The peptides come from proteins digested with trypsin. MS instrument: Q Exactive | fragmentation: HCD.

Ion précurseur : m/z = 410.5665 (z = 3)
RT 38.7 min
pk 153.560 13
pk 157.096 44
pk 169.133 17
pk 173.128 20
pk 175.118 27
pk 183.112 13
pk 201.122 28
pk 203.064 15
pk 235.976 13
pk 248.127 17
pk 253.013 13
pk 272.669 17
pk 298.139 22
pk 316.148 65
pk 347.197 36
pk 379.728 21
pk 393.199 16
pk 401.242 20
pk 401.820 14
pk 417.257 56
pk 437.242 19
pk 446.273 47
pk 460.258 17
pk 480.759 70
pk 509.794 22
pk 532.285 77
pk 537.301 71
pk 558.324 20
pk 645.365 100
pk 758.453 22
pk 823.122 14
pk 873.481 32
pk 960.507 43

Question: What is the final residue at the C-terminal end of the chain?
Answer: K = lysine.

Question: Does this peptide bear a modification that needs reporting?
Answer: No, nothing to report.

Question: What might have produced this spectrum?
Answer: GVLSDLLDNRK (99%)

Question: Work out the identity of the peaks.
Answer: {"y3": 417.257, "y4": 532.285, "y5": 645.365, "y6": 758.453, "y6²⁺": 379.728, "y7": 873.481, "y7²⁺": 437.242, "y8": 960.507, "y8²⁺": 480.759, "y9²⁺": 537.301, "b2": 157.096, "int(LS-CO)": 173.128, "int(LS-H2O)": 183.112, "int(LS)": 201.122, "int(SD)": 203.064, "int(LSD-H2O)": 298.139, "int(LSD)": 316.148}

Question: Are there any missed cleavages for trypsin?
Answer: Yes, 1: after R10.

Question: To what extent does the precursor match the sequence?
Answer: The m/z calculates to 410.5665, so the error is +0.1 ppm.

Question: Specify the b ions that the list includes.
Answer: b2.

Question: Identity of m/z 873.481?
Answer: That's y7 at m/z 873.481, in other words the last 7 residues (DLLDNRK), charge 1+.